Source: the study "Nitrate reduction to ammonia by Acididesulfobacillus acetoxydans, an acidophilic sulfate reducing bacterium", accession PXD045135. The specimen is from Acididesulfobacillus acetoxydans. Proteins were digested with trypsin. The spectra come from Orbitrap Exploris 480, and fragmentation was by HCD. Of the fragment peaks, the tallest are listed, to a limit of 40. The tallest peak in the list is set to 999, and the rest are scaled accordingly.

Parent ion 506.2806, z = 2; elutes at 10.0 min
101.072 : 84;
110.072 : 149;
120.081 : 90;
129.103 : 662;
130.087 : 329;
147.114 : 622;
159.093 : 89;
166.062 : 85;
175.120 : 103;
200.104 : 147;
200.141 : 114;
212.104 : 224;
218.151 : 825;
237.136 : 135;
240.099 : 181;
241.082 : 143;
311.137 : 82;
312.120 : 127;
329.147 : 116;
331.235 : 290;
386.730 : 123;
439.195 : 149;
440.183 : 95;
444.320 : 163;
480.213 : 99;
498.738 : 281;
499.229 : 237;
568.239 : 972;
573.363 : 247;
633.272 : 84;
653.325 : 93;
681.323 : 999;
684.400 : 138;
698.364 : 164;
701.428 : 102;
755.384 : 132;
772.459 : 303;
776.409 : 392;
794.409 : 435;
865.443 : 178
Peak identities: {"101.07": "a(1)", "129.10": "y(1)-H2O", "130.09": "y(1)-NH3", "147.11": "y(1)", "200.10": "internal AQ", "200.14": "y(2)-H2O", "212.10": "a(2)", "218.15": "y(2)", "240.10": "b(2)", "311.14": "b(3)", "329.15": "internal AQE", "331.24": "y(3)", "386.73": "y(7) 2+", "439.20": "b(4)", "440.18": "internal E(-18.01)AQE", "444.32": "y(4)", "568.24": "b(5)", "573.36": "y(5)", "653.33": "a(6)", "681.32": "b(6)", "684.40": "y(6)-NH3", "701.43": "y(6)", "772.46": "y(7)", "794.41": "b(7)", "865.44": "b(8)"}
Sequence: QE(-18.01)AQEIIAK
Confidence: probable
Chemical formula: C44H74N12O15
Calculated mass: 1010.5397 Da
Backbone bonds with an ion: 7 of 8
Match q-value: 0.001
Neutral mass: 1010.547 Da